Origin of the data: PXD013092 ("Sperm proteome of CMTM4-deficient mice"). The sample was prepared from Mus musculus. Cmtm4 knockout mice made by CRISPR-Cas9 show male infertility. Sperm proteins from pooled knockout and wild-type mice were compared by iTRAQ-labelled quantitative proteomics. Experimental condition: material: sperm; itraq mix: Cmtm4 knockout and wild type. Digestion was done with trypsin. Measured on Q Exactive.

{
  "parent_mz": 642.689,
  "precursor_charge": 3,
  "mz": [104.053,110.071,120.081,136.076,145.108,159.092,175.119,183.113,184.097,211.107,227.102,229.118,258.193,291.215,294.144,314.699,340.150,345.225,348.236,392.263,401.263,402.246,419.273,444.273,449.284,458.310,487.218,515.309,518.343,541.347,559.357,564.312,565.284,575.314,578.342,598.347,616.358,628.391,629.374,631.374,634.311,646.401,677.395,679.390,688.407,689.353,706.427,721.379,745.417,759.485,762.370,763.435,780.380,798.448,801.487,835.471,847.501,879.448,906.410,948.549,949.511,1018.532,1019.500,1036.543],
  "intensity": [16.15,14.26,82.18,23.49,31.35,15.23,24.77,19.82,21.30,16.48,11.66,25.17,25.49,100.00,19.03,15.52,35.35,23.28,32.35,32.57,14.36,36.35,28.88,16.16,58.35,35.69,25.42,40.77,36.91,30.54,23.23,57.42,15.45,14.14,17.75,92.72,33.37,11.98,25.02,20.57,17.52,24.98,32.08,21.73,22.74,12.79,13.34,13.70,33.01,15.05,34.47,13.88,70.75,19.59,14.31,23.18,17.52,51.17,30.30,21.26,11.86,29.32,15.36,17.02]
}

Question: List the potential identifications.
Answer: [iTRAQ4plex]-WSFSQVVTGLIDTGK[iTRAQ4plex]
Estimated confidence: 99%

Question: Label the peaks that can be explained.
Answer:
  120.081 imm(F)
  145.108 whole tag
  159.092 imm(W)
  291.215 y1
  348.236 y2
  449.284 y3
  515.309 y9-H2O 2+
  564.312 y4
  565.284 b3
  634.311 b4-H2O
  677.395 y5
  762.370 b5-H2O
  780.380 b5
  798.448 y14 2+
  847.501 y7
  879.448 b6
  948.549 y8
Probable co-eluting peptide: [iTRAQ4plex]-SLITFEGGSMIQVQK[iTRAQ4plex], 3+, precursor 642.69. Ions: b2 345.225, y2 419.273, b3 458.310, y3 518.343, b4 559.357, y4 646.401, b5 706.427, y5 759.485, b6 835.471, b8 949.511, b9 1036.543